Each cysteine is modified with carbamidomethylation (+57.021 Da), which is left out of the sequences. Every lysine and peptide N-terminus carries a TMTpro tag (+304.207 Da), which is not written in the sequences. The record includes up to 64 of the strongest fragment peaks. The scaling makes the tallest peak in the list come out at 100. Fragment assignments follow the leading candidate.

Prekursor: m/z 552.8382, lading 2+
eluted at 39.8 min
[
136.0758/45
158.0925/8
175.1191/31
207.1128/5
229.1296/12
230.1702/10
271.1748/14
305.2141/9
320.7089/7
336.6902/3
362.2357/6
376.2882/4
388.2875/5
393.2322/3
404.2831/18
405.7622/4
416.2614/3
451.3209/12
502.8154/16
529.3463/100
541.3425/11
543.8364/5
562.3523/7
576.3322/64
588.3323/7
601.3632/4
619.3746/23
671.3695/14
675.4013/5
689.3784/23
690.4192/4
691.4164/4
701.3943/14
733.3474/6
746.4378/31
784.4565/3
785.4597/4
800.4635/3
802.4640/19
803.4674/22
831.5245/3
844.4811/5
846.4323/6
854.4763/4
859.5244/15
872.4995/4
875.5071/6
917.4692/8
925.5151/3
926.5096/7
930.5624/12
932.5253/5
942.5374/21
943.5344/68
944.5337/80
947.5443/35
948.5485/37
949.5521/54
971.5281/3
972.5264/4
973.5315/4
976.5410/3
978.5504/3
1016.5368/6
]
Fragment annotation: 175.1191 [y1 +R], 416.2614 [y4 +GIA], 529.3463 [y5 +L], 701.3943 [y7 +GD], 404.2831 [b1 +V], 576.3322 [b3 +GD], 746.4378 [b5 +LG], 859.5244 [b6 +I], 930.5624 [b7 +A], 158.0925 [y1-17], 229.1296 [y2-17], 376.2882 [a1], 831.5245 [a6], 543.8364 [precursor-18^2], 305.2141 [intact tag]
First choice: VGDLGIAR
Assignment confidence: very high
Precursor error: -0.5 ppm
Backbone bonds with an ion: 6 of 7
From protein: Serine/threonine-protein kinase Nek4 (Nek4, Q9Z1J2)
Position in protein: 147-154
Measured neutral mass: 1103.662 Da
Order not fixed by the main ion series: G2-D3

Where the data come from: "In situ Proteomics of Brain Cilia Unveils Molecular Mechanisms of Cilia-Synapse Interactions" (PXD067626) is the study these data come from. Taxonomy: Mus musculus. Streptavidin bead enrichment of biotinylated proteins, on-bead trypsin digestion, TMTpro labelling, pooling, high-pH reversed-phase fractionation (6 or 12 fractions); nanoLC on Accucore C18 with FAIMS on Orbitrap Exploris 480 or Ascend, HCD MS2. Recorded for this sample: extract: streptavidin-enriched biotinylated proteins; fraction: fraction 6. Proteins were subjected to digestion with trypsin. Fragmentation was done with HCD.